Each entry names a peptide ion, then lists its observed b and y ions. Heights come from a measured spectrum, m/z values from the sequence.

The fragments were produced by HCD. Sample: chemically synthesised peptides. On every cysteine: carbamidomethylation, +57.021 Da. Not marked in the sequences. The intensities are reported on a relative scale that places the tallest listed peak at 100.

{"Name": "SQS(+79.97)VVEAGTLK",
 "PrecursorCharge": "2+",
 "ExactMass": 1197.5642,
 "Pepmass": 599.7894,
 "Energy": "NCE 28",
 "productMz": [147.1128, 216.0979, 260.1969, 418.2660, 489.3031, 556.2734, 618.3457, 717.4141, 816.4825, 983.4809],
 "height": [25, 64, 12, 18, 28, 11, 55, 100, 49, 77],
 "label": ["y1", "b2", "y2", "y4", "y5", "y10++", "y6", "y7", "y8", "y9"]}

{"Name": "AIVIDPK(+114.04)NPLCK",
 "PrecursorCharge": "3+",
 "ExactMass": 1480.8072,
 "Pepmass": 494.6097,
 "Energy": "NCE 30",
 "productMz": [147.1128, 185.1284, 259.1438, 284.1969, 307.1435, 316.1653, 420.2275, 426.2529, 437.2342, 485.7606, 512.3079, 517.2803, 543.2740, 599.8161, 631.3232, 649.3503, 873.4611, 970.5139, 1085.5408],
 "height": [9, 29, 4, 8, 14, 1, 2, 2, 3, 100, 1, 21, 30, 7, 17, 8, 5, 25, 19],
 "label": ["y1", "b2", "y4++", "b3", "y2", "y5++", "y3", "b7++", "y6++", "y7++", "b5", "y4", "y8++", "y9++", "y5", "y10++", "y6", "y7", "y8"]}

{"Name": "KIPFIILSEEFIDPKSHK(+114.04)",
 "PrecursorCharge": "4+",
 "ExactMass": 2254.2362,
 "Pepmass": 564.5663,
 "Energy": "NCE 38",
 "productMz": [242.1863, 261.1557, 339.2391, 355.7008, 398.2146, 413.2143, 469.7563, 485.2467, 486.3075, 543.2905, 599.3915, 607.8118, 613.3416, 672.3331, 710.3944, 715.8492, 772.3912, 825.4213, 825.5597, 828.9332, 938.5054, 1085.5739, 1214.6165, 1430.6910],
 "height": [4, 21, 1, 28, 18, 2, 3, 25, 17, 9, 40, 9, 8, 5, 100, 18, 5, 28, 1, 1, 15, 9, 4, 1],
 "label": ["b2", "y1", "b3", "y5++", "y2", "y6++", "y7++", "y3", "b4", "y8++", "b5", "y9++", "y4", "y10++", "y5", "y11++", "y12++", "y6", "b7", "y13++", "y7", "y8", "y9", "y11"]}

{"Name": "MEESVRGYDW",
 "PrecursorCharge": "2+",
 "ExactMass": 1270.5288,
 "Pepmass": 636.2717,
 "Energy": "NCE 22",
 "productMz": [205.0972, 261.0904, 320.1241, 390.1329, 534.2267, 696.3100, 732.3345, 795.3784, 882.4105, 952.4193, 1011.4531, 1067.4463, 1140.4956],
 "height": [47, 63, 37, 21, 26, 21, 11, 11, 47, 37, 100, 63, 32],
 "label": ["y1", "b2", "y2", "b3", "b9++", "y5", "b6", "y6", "y7", "b8", "y8", "b9", "y9"]}

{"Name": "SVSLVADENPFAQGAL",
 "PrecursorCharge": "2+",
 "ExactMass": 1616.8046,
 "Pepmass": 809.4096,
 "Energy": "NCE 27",
 "productMz": [132.1019, 187.1077, 203.1390, 260.1605, 274.1397, 387.2238, 388.2191, 459.2562, 486.2922, 557.3293, 672.3563, 703.3774, 801.3989, 915.4418, 1132.5270, 1230.6001],
 "height": [61, 57, 41, 42, 35, 69, 75, 34, 75, 30, 19, 100, 22, 34, 16, 25],
 "label": ["y1", "b2", "y2", "y3", "b3", "b4", "y4", "y5", "b5", "b6", "b7", "y7", "b8", "b9", "y11", "b12"]}